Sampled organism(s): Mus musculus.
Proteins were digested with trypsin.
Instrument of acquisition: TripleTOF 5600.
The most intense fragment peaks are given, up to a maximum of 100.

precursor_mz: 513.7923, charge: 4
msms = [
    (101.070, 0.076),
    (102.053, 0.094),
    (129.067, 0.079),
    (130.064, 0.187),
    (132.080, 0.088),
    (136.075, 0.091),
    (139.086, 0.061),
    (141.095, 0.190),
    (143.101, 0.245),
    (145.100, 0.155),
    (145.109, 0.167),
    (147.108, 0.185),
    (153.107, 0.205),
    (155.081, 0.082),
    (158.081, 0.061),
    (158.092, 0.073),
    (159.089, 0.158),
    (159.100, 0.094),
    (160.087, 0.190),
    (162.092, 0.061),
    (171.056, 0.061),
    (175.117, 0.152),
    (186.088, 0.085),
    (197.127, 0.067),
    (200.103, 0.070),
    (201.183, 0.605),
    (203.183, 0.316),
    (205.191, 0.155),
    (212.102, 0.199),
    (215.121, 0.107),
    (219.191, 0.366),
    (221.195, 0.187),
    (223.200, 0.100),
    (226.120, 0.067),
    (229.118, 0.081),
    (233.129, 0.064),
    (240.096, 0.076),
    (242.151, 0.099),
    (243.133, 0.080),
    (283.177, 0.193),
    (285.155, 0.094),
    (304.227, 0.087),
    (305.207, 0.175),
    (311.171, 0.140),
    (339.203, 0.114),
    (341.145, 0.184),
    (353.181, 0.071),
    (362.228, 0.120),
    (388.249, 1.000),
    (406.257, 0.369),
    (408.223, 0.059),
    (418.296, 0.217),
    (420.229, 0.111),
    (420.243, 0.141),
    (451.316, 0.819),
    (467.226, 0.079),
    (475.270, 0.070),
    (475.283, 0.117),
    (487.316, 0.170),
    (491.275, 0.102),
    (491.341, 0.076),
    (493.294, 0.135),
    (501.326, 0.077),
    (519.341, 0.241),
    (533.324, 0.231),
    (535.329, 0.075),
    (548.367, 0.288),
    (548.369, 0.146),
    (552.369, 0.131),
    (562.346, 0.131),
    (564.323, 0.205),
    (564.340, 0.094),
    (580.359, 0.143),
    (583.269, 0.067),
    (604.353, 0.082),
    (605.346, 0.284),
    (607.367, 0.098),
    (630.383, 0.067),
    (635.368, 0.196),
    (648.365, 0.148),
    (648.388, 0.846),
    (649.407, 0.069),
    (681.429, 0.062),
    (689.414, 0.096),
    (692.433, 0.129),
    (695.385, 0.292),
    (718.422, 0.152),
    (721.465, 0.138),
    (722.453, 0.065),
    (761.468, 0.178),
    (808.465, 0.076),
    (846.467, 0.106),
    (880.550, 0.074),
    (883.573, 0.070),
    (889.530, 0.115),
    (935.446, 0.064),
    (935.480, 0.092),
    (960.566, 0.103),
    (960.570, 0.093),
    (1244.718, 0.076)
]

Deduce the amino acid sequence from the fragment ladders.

With m/z 513.7923 and charge 4+, the precursor has a neutral mass of 2051.140 Da.

The y ions, taken from the C-terminus, build up from water plus a proton (19.018):
y1 451.316: +432.298 = K(+304.21)
y2 580.359: +129.043 = E
y3 695.385: +115.026 = D
y4 808.465: +113.080 = L/I
Gap from the last y ion to MH+: 1243.68 = a gap, not read here

Stepping through the b ions from the N-terminus, beginning from a proton (1.007):
b1 406.257: +405.250 = T with the terminal +304.21
b2 519.341: +113.084 = L/I
b3 648.388: +129.047 = E
b4 761.468: +113.080 = L/I
b5 889.530: +128.062 = Q
b6 960.566: +71.036 = A
b 1244.718: +284.152 = a mass that would fit Q + R

These singly charged ions give only part of the sequence: (+304.21)-TLELQA<gap 284.152>LDEK(+304.21). I and L are not distinguished.

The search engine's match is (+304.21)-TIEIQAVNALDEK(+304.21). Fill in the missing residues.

The gap of 284.152 is VNA, calculated 284.148.
Whole peptide: calculated 2051.172 Da, measured 2051.140.

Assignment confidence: 0.90
Fragment assignments: 101.070 is immonium Q | 102.053 is immonium E | 285.155 is internal AVN | 406.257 is b1 | 451.316 is y1 | 491.341 is a2 | 501.326 is b2-H2O | 519.341 is b2 | 562.346 is y2-H2O | 580.359 is y2 | 630.383 is b3-H2O | 648.388 is b3 | 695.385 is y3 | 761.468 is b4 | 808.465 is y4 | 889.530 is b5 | 960.566 is b6 | 1244.718 is b9